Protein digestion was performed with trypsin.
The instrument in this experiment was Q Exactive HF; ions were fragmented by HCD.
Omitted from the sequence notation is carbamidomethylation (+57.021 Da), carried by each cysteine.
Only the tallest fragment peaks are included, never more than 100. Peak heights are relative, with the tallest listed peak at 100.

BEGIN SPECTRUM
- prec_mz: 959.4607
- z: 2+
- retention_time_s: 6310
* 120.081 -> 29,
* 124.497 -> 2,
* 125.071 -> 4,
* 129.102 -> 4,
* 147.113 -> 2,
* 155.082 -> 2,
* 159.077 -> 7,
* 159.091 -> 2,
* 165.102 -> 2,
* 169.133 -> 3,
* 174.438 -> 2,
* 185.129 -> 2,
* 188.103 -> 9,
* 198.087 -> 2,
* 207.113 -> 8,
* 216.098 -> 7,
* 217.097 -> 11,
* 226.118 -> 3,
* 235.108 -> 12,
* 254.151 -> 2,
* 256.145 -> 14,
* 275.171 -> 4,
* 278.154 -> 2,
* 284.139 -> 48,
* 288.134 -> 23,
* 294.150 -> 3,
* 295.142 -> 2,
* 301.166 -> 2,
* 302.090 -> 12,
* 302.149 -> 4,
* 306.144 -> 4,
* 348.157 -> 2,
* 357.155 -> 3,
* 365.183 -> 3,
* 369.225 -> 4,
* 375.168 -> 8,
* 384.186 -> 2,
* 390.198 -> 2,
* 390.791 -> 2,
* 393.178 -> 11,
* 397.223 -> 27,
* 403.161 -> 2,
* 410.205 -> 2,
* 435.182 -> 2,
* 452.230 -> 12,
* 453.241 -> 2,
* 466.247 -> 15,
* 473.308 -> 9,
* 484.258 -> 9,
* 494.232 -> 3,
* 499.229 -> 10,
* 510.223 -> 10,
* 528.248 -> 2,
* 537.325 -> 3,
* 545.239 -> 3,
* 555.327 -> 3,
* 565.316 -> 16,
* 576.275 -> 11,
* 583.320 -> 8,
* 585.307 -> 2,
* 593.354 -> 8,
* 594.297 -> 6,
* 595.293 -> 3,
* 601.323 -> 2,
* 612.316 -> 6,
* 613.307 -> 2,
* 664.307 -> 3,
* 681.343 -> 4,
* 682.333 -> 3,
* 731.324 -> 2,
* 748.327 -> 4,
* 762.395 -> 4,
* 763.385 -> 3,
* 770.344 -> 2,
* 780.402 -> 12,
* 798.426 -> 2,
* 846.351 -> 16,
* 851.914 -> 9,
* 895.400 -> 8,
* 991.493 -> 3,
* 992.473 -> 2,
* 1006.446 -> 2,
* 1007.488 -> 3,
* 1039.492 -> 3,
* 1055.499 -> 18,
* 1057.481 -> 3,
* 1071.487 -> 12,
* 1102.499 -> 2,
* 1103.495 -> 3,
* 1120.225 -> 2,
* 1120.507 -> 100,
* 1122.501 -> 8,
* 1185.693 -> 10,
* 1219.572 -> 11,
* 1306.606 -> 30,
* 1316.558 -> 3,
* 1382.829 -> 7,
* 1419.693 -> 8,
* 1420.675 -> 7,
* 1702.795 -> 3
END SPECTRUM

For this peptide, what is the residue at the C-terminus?
Lysine, symbol K.

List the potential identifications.
1. NTPWLSVPQFGDWDQK (99%)

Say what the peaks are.
120.08 is immonium F | 129.10 is y1-18 | 147.11 is y1 | 159.09 is immonium W | 188.10 is a2 | 198.09 is b2-18 | 216.10 is b2 | 275.17 is y2 | 295.14 is b3-18 | 390.20 is y3 | 397.22 is internal PWL | 484.26 is internal PWLS | 499.23 is b4 | 545.24 is internal PQFGD | 576.28 is y4 | 583.32 is internal PWLSV | 594.30 is b5-18 | 595.29 is b5-17 | 612.32 is b5 | 748.33 is y6 | 780.40 is b7-18 | 851.91 is y14^2+ | 895.40 is y7 | 1102.50 is y9-18 | 1103.50 is y9-18 M+1 | 1120.51 is y9 | 1219.57 is y10 | 1306.61 is y11 | 1419.69 is y12

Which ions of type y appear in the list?
y1, y2, y3, y4, y6, y7, y9, y10, y11, y12 and y14.